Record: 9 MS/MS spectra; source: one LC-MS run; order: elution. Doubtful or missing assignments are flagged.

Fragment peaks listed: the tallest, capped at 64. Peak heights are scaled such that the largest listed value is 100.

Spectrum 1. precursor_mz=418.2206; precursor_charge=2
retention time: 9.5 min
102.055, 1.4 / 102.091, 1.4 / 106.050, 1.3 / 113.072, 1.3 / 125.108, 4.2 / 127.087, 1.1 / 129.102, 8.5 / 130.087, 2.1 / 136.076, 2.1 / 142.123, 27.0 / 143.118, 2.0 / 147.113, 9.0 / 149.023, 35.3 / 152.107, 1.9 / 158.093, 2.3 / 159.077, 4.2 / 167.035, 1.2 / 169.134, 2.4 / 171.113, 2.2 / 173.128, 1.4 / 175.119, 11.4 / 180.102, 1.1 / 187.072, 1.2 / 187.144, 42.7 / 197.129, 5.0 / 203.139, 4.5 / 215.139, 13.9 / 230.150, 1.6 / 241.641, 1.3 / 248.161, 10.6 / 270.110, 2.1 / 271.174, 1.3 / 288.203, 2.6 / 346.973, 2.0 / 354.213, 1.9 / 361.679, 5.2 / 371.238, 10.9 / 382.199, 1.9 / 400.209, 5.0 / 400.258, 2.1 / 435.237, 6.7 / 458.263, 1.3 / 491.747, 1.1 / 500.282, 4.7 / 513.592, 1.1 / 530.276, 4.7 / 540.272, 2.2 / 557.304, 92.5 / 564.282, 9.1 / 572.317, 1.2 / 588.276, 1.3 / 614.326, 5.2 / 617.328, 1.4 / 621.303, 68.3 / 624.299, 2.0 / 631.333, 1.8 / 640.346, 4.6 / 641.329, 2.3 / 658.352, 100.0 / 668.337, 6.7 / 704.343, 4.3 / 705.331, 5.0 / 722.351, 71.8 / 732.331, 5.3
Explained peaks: 175.119 -> y1, 288.203 -> y2, 435.237 -> y3, 564.282 -> y4, 621.303 -> y5, 722.351 -> y6, 361.679 -> y6^2+, 215.139 -> b2, 158.093 -> y1-NH3, 271.174 -> y2-NH3, 371.238 -> y3-CH4SO, 500.282 -> y4-CH4SO, 557.304 -> y5-CH4SO, 658.352 -> y6-CH4SO, 704.343 -> y6-H2O, 197.129 -> b2-H2O, 187.144 -> a2, 102.055 -> immonium E
Top hit: ITGEM[+15.9949]LR, high, 99%
PTMs: oxidation on M5

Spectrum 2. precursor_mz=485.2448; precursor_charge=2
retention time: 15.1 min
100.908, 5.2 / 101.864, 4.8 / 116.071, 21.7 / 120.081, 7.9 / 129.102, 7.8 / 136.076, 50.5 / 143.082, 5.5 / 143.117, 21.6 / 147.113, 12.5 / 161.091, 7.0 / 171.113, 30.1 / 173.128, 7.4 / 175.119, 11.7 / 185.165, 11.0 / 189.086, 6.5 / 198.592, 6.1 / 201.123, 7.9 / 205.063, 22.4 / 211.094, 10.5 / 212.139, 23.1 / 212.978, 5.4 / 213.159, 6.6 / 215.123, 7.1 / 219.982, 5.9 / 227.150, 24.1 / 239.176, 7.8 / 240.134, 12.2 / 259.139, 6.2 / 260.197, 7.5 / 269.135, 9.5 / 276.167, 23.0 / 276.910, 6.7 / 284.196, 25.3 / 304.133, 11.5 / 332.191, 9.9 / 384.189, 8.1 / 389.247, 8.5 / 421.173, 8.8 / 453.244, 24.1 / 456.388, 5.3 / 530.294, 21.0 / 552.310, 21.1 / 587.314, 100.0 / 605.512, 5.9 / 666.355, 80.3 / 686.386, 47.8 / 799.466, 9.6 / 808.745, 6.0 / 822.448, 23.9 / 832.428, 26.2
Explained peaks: 175.119 -> y1, 276.167 -> y2, 389.247 -> y3, 552.310 -> y4, 666.355 -> y5, 822.448 -> y7, 205.063 -> b2, 304.133 -> b3, 259.139 -> y2-NH3, 240.134 -> b3-CH4SO, 453.244 -> precursor-CH4SO^2+, 136.076 -> immonium Y
Top hit: M[+15.9949]GVNYITR, high, 99%
PTMs: oxidation on M1
Probable second peptide in the scan: VAIVGPTGAGK, charge 2, m/z 485.29; its peaks: 147.113 -> y1, 171.113 -> b2, 284.196 -> b3, 332.191 -> y4, 530.294 -> y6, 587.314 -> y7, 686.386 -> y8, 799.466 -> y9

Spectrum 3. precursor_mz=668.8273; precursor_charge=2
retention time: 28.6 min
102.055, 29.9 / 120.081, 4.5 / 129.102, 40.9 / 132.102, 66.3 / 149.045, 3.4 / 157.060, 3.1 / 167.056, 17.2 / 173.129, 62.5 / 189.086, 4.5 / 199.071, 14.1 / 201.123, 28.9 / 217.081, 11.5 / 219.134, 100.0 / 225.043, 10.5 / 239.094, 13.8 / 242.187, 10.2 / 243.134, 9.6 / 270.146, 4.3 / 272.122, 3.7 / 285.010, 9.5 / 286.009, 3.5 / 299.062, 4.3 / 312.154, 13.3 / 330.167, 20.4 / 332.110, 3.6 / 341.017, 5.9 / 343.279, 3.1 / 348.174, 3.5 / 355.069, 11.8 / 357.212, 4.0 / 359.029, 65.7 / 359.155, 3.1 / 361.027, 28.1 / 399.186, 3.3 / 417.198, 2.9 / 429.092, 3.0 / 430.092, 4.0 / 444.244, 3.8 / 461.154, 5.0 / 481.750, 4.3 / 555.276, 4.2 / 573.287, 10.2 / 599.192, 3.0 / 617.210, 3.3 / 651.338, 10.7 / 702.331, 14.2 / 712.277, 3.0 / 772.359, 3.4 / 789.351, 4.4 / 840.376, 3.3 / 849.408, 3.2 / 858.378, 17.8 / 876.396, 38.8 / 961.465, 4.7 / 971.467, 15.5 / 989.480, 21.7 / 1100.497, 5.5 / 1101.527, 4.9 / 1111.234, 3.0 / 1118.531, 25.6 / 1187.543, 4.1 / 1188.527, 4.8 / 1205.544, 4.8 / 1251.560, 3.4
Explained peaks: 132.102 -> y1, 219.134 -> y2, 348.174 -> y3, 242.187 -> b2, 357.212 -> b3, 444.244 -> b4, 573.287 -> b5, 702.331 -> b6, 789.351 -> b7, 876.396 -> b8, 989.480 -> b9, 1118.531 -> b10, 1205.544 -> b11, 201.123 -> y2-H2O, 330.167 -> y3-H2O, 555.276 -> b5-H2O, 858.378 -> b8-H2O, 971.467 -> b9-H2O, 1100.497 -> b10-H2O, 1187.543 -> b11-H2O, 1188.527 -> b11-NH3, 189.086 -> internal SE-CO, 199.071 -> internal SE-H2O, 217.081 -> internal SE, 243.134 -> internal LE, 332.110 -> internal DSE, 417.198 -> internal ESSL, 461.154 -> internal DSEE, 102.055 -> immonium E
Top hit: LKDSEESSLESI, high, 99%
PTMs: none

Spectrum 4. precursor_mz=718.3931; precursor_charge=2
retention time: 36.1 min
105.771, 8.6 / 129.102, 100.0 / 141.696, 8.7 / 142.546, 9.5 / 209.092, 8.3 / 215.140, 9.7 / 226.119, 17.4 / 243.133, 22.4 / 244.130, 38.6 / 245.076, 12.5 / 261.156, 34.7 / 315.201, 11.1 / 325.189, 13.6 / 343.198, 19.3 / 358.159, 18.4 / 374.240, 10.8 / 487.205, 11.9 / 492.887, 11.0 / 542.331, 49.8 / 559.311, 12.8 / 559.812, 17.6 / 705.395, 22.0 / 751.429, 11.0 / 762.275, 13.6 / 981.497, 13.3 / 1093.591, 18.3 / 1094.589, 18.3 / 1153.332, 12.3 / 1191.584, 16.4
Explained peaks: 261.156 -> y2, 374.240 -> y3, 751.429 -> y6, 1093.591 -> y9, 244.130 -> b2, 343.198 -> b3, 129.102 -> y1-H2O, 226.119 -> b2-H2O, 325.189 -> b3-H2O, 315.201 -> a3, 1094.589 -> y9 isotope
Top hit: DKVLDNYTLLNK, fairly high, 90%
PTMs: none

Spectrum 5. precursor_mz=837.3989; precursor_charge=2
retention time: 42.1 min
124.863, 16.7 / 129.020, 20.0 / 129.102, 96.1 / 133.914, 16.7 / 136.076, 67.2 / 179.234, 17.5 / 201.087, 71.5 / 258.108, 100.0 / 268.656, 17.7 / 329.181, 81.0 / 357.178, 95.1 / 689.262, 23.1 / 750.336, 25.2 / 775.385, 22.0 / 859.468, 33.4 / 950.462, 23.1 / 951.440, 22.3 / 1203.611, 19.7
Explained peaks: 201.087 -> b2, 258.108 -> b3, 357.178 -> b4, 329.181 -> a4, 136.076 -> immonium Y
Top hit: AEGVVSIYDDEKVYS, low, 60%

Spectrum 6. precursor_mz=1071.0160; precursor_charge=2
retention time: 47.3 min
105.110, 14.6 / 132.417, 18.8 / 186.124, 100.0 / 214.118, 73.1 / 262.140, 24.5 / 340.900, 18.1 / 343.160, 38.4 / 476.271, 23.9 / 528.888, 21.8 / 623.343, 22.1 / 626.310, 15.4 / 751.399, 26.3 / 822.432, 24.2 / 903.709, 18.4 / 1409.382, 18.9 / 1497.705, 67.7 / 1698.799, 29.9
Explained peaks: 262.140 -> y2, 476.271 -> y4, 623.343 -> y5, 751.399 -> y6, 822.432 -> y7, 1497.705 -> y13, 214.118 -> b2, 343.160 -> b3, 626.310 -> b6-H2O, 186.124 -> a2
Top hit: NVETSLTDTTQEAQFTIDK, fairly high, 90%
PTMs: none

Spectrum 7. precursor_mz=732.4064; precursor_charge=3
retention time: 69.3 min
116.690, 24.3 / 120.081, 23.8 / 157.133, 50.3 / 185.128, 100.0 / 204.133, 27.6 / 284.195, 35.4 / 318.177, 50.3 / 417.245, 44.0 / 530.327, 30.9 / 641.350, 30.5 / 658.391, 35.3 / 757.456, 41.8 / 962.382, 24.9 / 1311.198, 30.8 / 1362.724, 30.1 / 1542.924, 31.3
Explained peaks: 204.133 -> y2, 318.177 -> y3, 417.245 -> y4, 530.327 -> y5, 658.391 -> y6, 757.456 -> y7, 185.128 -> b2, 284.195 -> b3, 641.350 -> y6-NH3, 157.133 -> a2
Top hit: AIVALQNDGIESNLVQLVNGK, fairly high, 90%
PTMs: none

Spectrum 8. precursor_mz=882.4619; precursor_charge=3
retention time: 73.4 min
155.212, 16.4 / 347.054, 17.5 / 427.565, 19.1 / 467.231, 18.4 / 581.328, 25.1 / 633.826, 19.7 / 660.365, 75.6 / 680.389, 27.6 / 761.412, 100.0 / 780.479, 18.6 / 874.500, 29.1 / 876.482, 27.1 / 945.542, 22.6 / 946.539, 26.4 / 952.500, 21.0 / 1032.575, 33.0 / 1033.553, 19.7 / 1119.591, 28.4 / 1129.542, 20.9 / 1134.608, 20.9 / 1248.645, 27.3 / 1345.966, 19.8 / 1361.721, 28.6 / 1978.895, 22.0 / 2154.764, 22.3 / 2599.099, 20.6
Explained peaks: 660.365 -> y6, 761.412 -> y7, 874.500 -> y8, 945.542 -> y9, 1032.575 -> y10, 1248.645 -> y12, 1361.721 -> y13, 581.328 -> b6, 680.389 -> b7, 876.482 -> b9-H2O, 1119.591 -> b12-H2O, 946.539 -> y9 isotope
Top hit: VPLDGVVVDGVSM[+15.9949]LDTSALTGESVLR, fairly high, 90%
PTMs: oxidation on M13

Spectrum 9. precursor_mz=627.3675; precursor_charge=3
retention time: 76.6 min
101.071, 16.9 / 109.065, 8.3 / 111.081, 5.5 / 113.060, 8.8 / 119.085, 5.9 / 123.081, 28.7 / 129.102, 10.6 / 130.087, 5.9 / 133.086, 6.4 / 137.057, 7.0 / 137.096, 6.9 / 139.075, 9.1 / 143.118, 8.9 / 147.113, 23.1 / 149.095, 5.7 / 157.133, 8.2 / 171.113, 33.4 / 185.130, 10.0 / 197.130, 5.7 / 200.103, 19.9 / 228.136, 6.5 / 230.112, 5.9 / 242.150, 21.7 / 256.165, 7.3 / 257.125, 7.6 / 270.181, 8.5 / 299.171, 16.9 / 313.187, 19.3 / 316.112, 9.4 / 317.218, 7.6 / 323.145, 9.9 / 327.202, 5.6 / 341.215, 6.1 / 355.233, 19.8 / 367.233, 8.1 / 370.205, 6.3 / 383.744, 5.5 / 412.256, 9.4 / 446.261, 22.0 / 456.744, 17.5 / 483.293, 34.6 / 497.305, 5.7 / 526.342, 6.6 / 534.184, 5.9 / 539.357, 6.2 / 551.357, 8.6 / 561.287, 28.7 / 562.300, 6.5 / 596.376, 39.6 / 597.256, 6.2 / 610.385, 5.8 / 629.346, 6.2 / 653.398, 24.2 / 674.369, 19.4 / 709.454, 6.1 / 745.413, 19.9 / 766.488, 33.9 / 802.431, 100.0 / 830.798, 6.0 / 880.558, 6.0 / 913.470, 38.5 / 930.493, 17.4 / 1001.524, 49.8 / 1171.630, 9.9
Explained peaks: 147.113 -> y1, 317.218 -> y3, 446.261 -> y4, 561.287 -> y5, 674.369 -> y6, 745.413 -> y7, 802.431 -> y8, 930.493 -> y9, 1001.524 -> y10, 1171.630 -> y12, 171.113 -> b2, 270.181 -> b3, 341.215 -> b4, 412.256 -> b5, 596.376 -> b7, 709.454 -> b8, 766.488 -> b9, 129.102 -> y1-H2O, 130.087 -> y1-NH3, 913.470 -> y9-NH3, 456.744 -> y9-H2O^2+, 143.118 -> a2, 157.133 -> internal AL-CO, 185.130 -> internal AL, 200.103 -> internal AQ, 228.136 -> internal GVA, 242.150 -> internal VAA, 256.165 -> internal AAL, 257.125 -> internal AQG, 299.171 -> internal GVAA, 313.187 -> internal IAQ, 316.112 -> internal DEA, 327.202 -> internal AALA, 355.233 -> internal VAAL, 101.071 -> immonium Q
Top hit: IGVAALALGIAQGALDEAVK, high, 98%
PTMs: none

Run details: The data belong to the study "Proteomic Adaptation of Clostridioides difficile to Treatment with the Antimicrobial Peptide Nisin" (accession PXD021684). The sample originates from Clostridioides difficile 630. Experimental condition: strain: 630Δerm; genotype: wild type; material: cells; medium: brain heart infusion; treatment: none (control, before nisin); time: 0 min; extract: membrane fraction; method: Q Exactive, top10 DDA. Protease: trypsin. Note that fragmentation was by HCD.